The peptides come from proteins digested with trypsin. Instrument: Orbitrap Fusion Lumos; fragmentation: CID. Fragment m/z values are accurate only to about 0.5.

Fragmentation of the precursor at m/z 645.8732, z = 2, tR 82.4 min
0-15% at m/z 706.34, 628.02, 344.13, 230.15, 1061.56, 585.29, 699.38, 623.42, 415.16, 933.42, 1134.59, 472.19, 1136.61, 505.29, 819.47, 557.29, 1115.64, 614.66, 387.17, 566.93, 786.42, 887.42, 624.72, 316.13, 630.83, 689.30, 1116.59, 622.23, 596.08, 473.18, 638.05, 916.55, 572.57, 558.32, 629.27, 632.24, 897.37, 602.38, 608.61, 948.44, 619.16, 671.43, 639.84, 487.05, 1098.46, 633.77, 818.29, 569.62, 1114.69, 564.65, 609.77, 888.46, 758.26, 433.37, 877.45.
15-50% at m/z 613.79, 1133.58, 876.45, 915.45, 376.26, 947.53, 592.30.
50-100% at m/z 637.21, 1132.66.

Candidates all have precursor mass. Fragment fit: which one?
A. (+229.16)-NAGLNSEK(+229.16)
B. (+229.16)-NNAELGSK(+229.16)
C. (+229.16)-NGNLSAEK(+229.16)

Answer: A
Ion types: b and y; matched: 14 for A, 5 for B and 7 for C.

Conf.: 99%
Fragment annotation:
  316.13 a1
  344.13 b1
  376.26 y1
  387.17 a2
  415.16 b2
  472.19 b3
  473.18 b3 13C
  505.29 y2
  557.29 a4
  585.29 b4
  592.30 y3
  637.21 parent-H2O++
  671.43 a5
  689.30 y4-NH3
  699.38 b5
  706.34 y4
  786.42 b6
  819.47 y5
  876.45 y6
  877.45 y6 13C
  887.42 a7
  897.37 b7-H2O
  915.45 b7
  916.55 b7 13C
  947.53 y7
  948.44 y7 13C